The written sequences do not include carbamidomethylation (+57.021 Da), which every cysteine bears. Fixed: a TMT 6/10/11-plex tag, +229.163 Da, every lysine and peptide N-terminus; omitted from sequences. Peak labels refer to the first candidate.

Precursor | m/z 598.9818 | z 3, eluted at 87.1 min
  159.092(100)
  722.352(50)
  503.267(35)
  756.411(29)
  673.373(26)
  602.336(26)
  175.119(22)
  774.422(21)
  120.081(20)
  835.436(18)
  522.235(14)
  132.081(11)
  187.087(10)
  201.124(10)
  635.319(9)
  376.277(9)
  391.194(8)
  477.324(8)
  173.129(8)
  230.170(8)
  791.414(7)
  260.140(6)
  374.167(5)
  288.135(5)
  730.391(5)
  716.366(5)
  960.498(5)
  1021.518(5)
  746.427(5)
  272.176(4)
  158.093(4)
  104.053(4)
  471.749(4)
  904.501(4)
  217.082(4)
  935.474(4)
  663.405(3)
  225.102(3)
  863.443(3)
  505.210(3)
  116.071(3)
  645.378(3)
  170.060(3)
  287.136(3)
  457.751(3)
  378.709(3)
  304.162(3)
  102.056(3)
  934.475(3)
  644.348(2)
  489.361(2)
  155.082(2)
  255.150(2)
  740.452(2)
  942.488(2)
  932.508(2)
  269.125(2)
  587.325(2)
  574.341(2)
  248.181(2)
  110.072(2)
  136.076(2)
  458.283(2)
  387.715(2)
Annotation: 102.06 = E immonium; 104.05 = M immonium; 158.09 = y1-NH3; 159.09 = W immonium; 173.13 = internal IS-CO; 175.12 = y1; 201.12 = internal IS; 217.08 = internal TD; 230.17 = whole tag; 260.14 = internal TW-CO; 287.14 = y2-NH3; 288.14 = internal TW; 304.16 = y2; 374.17 = y3-NH3; 391.19 = y3; 503.27 = b3; 505.21 = y4-NH3; 522.24 = y4; 574.34 = a4; 602.34 = b4; 635.32 = y5; 645.38 = a5; 673.37 = b5; 722.35 = y6; 746.43 = a6; 756.41 = b6-H2O; 774.42 = b6; 835.44 = y7; 932.51 = a7; 942.49 = b7-H2O; 960.50 = b7; 1021.52 = y8
Putative peptide: GTDVATWISIMSER - confident, 99%
Calculated mass: 1793.9185 Da | Precursor mass error: +2.8 ppm | Explained intensity: 76% | Bonds covered: 11 of 13 | Stretches of unproven order: G1-D3

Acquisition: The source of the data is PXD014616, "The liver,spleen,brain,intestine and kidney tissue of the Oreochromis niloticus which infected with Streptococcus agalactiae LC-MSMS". The sample was sourced from Oreochromis niloticus niloticus. Experimental condition: fraction: 5. The digestion used trypsin. Spectra were acquired by HCD fragmentation; the instrument was Q Exactive.